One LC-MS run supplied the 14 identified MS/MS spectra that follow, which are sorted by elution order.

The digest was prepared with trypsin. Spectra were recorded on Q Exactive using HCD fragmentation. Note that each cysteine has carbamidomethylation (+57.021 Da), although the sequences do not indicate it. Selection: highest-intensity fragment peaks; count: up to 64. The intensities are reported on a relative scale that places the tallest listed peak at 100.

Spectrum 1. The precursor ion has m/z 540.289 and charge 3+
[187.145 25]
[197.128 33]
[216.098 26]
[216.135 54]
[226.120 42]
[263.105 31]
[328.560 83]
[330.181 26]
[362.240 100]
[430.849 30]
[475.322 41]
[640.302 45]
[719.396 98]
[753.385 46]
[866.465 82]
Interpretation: IPGASQAQFDELSKK
Assignment confidence: probable, 90%
Assigned peaks: 362.24 = y3, 719.40 = y6, 866.47 = y7, 216.14 = internal SK, 753.39 = b8, 226.12 = internal PGA, 475.32 = y4, 263.11 = internal FD, 216.10 = internal SQ

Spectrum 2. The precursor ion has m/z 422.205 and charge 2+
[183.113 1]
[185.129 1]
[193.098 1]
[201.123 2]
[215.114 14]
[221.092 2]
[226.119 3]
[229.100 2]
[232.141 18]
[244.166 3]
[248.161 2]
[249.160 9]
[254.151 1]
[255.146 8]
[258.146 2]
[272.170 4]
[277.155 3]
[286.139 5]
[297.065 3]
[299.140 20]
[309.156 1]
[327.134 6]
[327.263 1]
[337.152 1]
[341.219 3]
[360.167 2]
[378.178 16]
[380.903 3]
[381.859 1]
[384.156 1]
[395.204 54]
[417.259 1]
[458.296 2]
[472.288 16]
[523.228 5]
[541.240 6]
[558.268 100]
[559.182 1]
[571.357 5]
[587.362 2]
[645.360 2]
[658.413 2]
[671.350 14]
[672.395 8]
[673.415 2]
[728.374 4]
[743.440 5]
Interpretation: LGDYYGR
Assignment confidence: probable, 90%
Assigned peaks: 558.27 = y4, 395.20 = y3, 299.14 = internal YY-CO, 232.14 = y2, 378.18 = y3-NH3, 215.11 = y2-NH3, 327.13 = internal YY, 541.24 = y4-NH3, 286.14 = b3, 221.09 = internal YG, 258.15 = a3, 384.16 = internal YYG, 193.10 = internal YG-CO, 337.15 = y5++

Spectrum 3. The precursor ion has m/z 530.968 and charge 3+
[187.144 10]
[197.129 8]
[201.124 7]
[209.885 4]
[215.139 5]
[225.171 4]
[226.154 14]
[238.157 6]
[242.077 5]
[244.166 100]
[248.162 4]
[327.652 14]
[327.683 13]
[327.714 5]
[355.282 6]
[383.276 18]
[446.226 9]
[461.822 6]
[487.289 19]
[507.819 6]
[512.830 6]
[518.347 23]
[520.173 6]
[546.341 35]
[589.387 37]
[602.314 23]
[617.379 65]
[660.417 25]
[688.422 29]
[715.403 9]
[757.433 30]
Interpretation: RLIYAASTLDSGVPK
Assignment confidence: secure, 99%
Assigned peaks: 244.17 = y2, 617.38 = b5, 589.39 = a5, 546.34 = b4, 757.43 = b7-H2O, 688.42 = b6, 660.42 = a6, 518.35 = a4, 602.31 = y6, 487.29 = y5, 383.28 = b3, 226.15 = y2-H2O, 187.14 = internal TL-CO, 715.40 = y7, 197.13 = internal VP, 355.28 = a3, 215.14 = internal TL

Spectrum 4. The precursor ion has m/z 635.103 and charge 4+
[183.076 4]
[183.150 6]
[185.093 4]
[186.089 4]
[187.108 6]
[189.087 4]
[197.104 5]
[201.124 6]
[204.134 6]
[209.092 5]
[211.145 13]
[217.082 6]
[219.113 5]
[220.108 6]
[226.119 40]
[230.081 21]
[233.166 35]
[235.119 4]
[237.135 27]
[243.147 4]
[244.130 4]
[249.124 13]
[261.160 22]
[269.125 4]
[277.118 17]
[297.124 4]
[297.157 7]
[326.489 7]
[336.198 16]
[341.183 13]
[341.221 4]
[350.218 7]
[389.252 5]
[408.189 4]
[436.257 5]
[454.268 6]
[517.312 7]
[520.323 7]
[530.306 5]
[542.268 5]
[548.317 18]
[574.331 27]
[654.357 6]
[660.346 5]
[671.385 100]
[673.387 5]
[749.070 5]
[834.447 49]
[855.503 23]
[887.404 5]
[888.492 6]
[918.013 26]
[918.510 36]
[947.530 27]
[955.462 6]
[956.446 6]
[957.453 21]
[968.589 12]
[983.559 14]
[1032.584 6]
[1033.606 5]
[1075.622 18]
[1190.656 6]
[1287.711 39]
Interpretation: IFEANKPLLSHPDKIYPGQTLR
Assignment confidence: secure, 99%
Assigned peaks: 671.39 = y6, 834.45 = y7, 1287.71 = y11, 918.51 = y16++ isotope, 233.17 = a2, 574.33 = y5, 947.53 = y8, 918.01 = y16++, 261.16 = b2, 548.32 = b10-H2O++, 1075.62 = y9, 277.12 = internal FE, 336.20 = y6++, 211.15 = internal PL, 341.18 = internal PDK, 249.12 = internal FE-CO, 517.31 = y4, 183.15 = internal PL-CO, 654.36 = y6-NH3, 1190.66 = y10, 454.27 = internal PDKI, 201.12 = internal LS, 389.25 = y3, 235.12 = internal HP, 244.13 = internal DK, 243.15 = b2-H2O, 186.09 = internal AN

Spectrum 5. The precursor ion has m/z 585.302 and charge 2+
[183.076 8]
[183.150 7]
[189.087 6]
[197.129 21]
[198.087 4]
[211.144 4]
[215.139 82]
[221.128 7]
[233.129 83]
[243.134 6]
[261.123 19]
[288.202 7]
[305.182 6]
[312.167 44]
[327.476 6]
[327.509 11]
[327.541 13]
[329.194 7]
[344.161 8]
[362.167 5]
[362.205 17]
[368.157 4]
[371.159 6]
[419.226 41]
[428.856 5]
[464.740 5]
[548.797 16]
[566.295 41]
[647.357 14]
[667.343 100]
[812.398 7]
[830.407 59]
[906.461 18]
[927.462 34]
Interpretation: ELPYTFGGGTK
Assignment confidence: probable, 90%
Assigned peaks: 667.34 = y7, 233.13 = internal PY-CO, 215.14 = a2, 830.41 = y8, 566.30 = y6, 419.23 = y5, 927.46 = y9, 261.12 = internal PY, 362.21 = y4, 812.40 = y8-H2O, 183.15 = internal LP-CO, 305.18 = y3, 243.13 = b2, 211.14 = internal LP

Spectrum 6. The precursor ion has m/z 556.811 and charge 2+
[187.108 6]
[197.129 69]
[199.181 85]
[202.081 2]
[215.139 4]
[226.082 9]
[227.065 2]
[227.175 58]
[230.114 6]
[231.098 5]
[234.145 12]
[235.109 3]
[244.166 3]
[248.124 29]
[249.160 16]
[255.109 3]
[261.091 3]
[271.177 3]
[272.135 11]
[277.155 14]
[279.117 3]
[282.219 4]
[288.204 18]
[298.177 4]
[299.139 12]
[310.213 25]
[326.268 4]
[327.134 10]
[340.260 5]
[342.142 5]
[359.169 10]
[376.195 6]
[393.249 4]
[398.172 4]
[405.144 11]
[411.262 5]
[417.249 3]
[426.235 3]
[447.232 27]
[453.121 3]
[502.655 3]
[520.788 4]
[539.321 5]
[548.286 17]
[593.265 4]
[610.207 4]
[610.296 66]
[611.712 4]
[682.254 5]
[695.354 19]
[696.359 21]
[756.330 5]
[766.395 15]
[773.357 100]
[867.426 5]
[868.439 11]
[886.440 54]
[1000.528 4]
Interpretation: LLIYYASNR
Assignment confidence: secure, 99%
Assigned peaks: 773.36 = y6, 199.18 = a2, 610.30 = y5, 227.18 = b2, 886.44 = y7, 447.23 = y4, 249.16 = internal IY-CO, 277.16 = internal IY, 299.14 = internal YY-CO, 272.14 = y2-NH3, 868.44 = y7-H2O, 359.17 = y3-NH3, 327.13 = internal YY, 376.20 = y3, 340.26 = b3, 756.33 = y6-NH3, 398.17 = internal YYA, 593.27 = y5-NH3, 235.11 = internal YA, 202.08 = internal SN

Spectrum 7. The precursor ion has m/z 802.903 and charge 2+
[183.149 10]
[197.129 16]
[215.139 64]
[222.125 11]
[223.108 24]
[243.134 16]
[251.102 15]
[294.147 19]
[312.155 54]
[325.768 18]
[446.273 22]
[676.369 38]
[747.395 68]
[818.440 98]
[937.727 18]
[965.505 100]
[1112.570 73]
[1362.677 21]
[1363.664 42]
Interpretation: EISYFFAATEVTAR
Assignment confidence: secure, 99%
Assigned peaks: 965.51 = y9, 818.44 = y8, 1112.57 = y10, 747.40 = y7, 215.14 = a2, 312.16 = b3-H2O, 676.37 = y6, 223.11 = internal SY-CO, 446.27 = y4, 1362.68 = y12, 243.13 = b2, 251.10 = internal SY

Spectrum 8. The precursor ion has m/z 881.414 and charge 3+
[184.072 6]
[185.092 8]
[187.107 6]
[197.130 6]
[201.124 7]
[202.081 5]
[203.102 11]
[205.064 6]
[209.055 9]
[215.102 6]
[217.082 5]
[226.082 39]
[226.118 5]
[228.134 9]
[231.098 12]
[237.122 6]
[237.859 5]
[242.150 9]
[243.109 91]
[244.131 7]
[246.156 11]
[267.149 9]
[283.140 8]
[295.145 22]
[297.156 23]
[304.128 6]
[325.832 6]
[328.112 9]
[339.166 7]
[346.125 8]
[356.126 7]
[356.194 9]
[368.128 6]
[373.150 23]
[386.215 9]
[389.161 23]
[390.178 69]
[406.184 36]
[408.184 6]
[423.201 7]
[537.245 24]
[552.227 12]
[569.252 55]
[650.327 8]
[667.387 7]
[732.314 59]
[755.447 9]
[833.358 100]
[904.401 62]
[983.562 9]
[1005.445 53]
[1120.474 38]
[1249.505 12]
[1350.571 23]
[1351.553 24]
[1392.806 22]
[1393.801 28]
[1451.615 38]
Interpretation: NQFFLQLNSVTTEDTATYYCAR
Assignment confidence: secure, 99%
Assigned peaks: 833.36 = y6, 243.11 = b2, 390.18 = b3, 904.40 = y7, 732.31 = y5, 569.25 = y4, 1005.45 = y8, 226.08 = b2-NH3, 1120.47 = y9, 1451.62 = y12, 406.18 = y3, 537.25 = b4, 389.16 = y3-NH3, 373.15 = b3-NH3, 1350.57 = y11, 295.15 = internal FF, 1249.51 = y10, 552.23 = y4-NH3, 231.10 = internal TE, 203.10 = internal TT, 246.16 = y2, 356.19 = internal QLN, 242.15 = internal LQ, 228.13 = internal LN, 267.15 = internal FF-CO, 328.11 = internal TED-H2O, 650.33 = b5, 185.09 = internal TT-H2O, 346.13 = internal TED, 423.20 = internal QFF, 201.12 = internal VT, 408.18 = y6-H2O++, 184.07 = internal NS-H2O, 187.11 = internal SV, 217.08 = internal DT, 202.08 = internal NS

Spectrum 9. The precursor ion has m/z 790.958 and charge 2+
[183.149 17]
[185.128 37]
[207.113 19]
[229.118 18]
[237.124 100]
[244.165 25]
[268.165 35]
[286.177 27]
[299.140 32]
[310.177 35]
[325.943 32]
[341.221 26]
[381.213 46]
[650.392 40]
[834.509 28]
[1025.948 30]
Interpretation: ALTYGGLAALGVIAYK
Assignment confidence: probable, 90%
Assigned peaks: 381.21 = y3, 650.39 = y6, 185.13 = b2, 268.17 = b3-H2O, 310.18 = y2, 834.51 = y8, 286.18 = b3, 341.22 = internal ALGV

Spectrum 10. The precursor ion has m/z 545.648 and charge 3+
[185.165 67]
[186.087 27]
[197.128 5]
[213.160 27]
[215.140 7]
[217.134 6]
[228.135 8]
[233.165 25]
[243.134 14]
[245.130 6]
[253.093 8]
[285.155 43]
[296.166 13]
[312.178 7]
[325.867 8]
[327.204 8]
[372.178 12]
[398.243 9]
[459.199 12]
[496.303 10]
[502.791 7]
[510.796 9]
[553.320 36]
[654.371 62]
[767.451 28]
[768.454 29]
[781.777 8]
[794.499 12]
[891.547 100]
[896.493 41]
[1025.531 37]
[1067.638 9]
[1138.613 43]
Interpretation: VLNAVLEEITGALHR
Assignment confidence: secure, 99%
Assigned peaks: 185.17 = a2, 654.37 = y6, 285.16 = internal NAV, 1138.61 = y10, 896.49 = y8, 1025.53 = y9, 553.32 = y5, 767.45 = y7, 213.16 = b2, 186.09 = internal NA, 243.13 = internal LE, 372.18 = internal LEE, 496.30 = y4, 398.24 = b4, 327.20 = b3, 228.14 = internal LN, 312.18 = y2, 215.14 = internal IT, 197.13 = internal IT-H2O

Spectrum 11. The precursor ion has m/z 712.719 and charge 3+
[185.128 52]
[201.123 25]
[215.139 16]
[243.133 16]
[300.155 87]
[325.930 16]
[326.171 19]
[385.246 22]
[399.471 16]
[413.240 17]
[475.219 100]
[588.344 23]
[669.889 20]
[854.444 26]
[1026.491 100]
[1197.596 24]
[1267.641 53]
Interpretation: ALDIIETLAAVGDEHGVSVAR
Assignment confidence: probable, 90%
Assigned peaks: 1026.49 = y10, 300.16 = b3, 1267.64 = y13, 185.13 = b2, 854.44 = y8, 588.34 = y6, 385.25 = a4, 413.24 = b4, 243.13 = internal IE, 215.14 = internal TL

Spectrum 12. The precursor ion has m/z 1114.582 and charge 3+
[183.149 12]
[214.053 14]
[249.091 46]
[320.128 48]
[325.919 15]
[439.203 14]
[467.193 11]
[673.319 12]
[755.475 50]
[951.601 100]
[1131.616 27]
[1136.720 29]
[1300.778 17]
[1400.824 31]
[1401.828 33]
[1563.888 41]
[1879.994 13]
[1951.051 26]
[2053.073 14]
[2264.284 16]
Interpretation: TM(ox)AFLEEELPITACGVYTYGKPVPGLVTLR
Assignment confidence: probable, 90%
Assigned peaks: 951.60 = y9, 755.48 = y7, 320.13 = b3, 249.09 = b2, 1563.89 = y14, 1401.83 = y13 isotope, 1400.82 = y13, 1136.72 = y11, 1131.62 = y21++, 1951.05 = y18, 439.20 = a4, 1879.99 = y17, 467.19 = b4

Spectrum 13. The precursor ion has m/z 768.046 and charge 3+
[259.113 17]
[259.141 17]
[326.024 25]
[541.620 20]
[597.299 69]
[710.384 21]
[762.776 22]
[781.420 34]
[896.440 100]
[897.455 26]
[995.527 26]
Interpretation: DNPIQHLTMEQVDAIFSSTR
Assignment confidence: probable, 90%
Assigned peaks: 896.44 = y8, 597.30 = y5, 781.42 = y7, 995.53 = y9, 710.38 = y6, 259.14 = y2-NH3

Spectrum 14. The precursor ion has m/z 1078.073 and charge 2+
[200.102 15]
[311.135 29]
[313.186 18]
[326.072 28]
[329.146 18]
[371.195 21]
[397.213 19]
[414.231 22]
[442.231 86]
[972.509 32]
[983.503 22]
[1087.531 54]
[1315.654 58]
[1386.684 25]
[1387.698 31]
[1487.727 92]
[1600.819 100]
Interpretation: LEQAILTALDDVQVLNEDR
Assignment confidence: probable, 90%
Assigned peaks: 1600.82 = y14, 1487.73 = y13, 442.23 = b4, 1315.65 = y11, 1087.53 = y9, 972.51 = y8, 1387.70 = y12 isotope, 311.14 = internal EQA-H2O, 1386.68 = y12, 414.23 = a4, 371.20 = b3, 313.19 = internal QAI, 329.15 = internal EQA, 200.10 = internal QA